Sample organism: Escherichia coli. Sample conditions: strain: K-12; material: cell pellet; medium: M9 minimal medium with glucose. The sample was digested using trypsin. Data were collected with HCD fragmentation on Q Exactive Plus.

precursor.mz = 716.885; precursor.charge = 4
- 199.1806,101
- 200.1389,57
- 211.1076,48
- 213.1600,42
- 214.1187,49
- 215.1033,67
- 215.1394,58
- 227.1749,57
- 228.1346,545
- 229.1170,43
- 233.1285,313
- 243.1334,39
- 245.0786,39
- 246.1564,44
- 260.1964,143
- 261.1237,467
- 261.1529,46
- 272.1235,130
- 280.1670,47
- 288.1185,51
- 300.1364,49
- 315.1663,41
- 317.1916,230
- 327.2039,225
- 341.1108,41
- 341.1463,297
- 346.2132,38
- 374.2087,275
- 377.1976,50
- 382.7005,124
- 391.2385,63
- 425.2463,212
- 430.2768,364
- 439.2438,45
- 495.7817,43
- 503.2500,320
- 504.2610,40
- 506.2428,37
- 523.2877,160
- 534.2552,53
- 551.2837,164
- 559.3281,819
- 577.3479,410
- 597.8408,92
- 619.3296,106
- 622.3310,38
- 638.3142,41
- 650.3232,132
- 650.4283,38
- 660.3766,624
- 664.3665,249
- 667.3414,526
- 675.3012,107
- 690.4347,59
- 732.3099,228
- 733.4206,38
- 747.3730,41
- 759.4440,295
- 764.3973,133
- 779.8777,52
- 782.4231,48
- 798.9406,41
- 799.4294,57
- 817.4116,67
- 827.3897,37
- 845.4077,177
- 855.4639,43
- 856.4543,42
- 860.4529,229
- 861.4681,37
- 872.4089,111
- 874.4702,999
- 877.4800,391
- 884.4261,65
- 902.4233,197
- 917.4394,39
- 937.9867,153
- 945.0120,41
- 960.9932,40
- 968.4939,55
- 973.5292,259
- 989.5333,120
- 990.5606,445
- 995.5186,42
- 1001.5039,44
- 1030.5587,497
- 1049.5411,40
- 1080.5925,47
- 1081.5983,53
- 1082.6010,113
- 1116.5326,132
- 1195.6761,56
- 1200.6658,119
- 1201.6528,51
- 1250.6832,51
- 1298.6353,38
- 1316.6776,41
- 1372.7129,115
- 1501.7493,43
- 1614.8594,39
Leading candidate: LNVPENPIIPYIEGDGIGVDVTPAMLK [near certain]
Chemical formula: C130H210N30O40S; Theoretical neutral mass: 2863.5041 Da; Intensity explained: 68%; Source protein: Isocitrate dehydrogenase [NADP] (icd, P08200); Organism: Escherichia coli; Neutral mass: 2863.511 Da; Residues the ladder does not order: L1-N2, P4-N6, P10-Y11, G14-D15, G16-I17, P23-A24, L26-K27
Interpreted peaks:
ion	m/z
II-CO internal	199.1806
a2	200.1389
b2-NH3	211.1076
NV internal	214.1187
VD internal	215.1033
IE-CO internal	215.1394
II internal	227.1749
b2	228.1346
PY-CO internal	233.1285
IE internal	243.1334
y2	260.1964
PY internal	261.1237
GVD internal	272.1235
y5++	280.1670
PAM internal	300.1364
b3	327.2039
PEN internal	341.1463
y3-NH3	374.2087
y3	391.2385
PYIE internal	503.2500
PENPI internal	551.2837
y5	559.3281
b6-NH3	650.3232
y6	660.3766
PENPII internal	664.3665
b6	667.3414
PYIEGD internal	675.3012
b7-NH3	747.3730
y7	759.4440
b7	764.3973
y8-H2O	856.4543
b8-NH3	860.4529
y8	874.4702
b8	877.4800
y18++	937.9867
y9	973.5292
b9	990.5606
y10	1030.5587
y12	1200.6658
b11	1250.6832
y14	1372.7129
y15	1501.7493
y16	1614.8594